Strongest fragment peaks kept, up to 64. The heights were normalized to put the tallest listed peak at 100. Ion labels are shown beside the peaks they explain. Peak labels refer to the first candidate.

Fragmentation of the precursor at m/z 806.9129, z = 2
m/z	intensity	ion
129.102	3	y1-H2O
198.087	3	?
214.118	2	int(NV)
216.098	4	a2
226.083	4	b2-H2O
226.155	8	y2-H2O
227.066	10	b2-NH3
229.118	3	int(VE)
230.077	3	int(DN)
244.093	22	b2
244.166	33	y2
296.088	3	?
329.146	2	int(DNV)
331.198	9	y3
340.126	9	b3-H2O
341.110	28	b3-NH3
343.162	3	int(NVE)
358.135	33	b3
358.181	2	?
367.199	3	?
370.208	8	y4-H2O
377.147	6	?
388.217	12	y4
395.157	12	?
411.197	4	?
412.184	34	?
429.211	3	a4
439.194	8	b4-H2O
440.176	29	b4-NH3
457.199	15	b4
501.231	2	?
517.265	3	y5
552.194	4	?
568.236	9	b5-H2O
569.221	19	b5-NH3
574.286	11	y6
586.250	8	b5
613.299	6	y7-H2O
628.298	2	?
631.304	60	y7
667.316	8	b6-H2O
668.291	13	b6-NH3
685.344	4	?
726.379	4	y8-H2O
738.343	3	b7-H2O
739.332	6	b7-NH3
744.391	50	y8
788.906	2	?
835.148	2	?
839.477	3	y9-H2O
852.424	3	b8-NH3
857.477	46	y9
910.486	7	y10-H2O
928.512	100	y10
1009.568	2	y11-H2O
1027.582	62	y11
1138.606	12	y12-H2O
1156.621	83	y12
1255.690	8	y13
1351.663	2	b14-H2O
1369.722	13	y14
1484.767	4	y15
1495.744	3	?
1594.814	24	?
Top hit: QDNVEVALLGGEGSPK
Assignment confidence: near certain
Theoretical neutral mass: 1611.8104 Da | Precursor error: +0.5 ppm | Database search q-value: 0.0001 | Precursor neutral mass: 1611.811 Da | Residues whose order the peaks leave open: P15-K16

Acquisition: Organisms in this study: Spodoptera frugiperda and Trichoplusia ni. Protease used: trypsin. These are deconvoluted peaks, so an ion of higher charge, the precursor included, can appear at its 1+ m/z.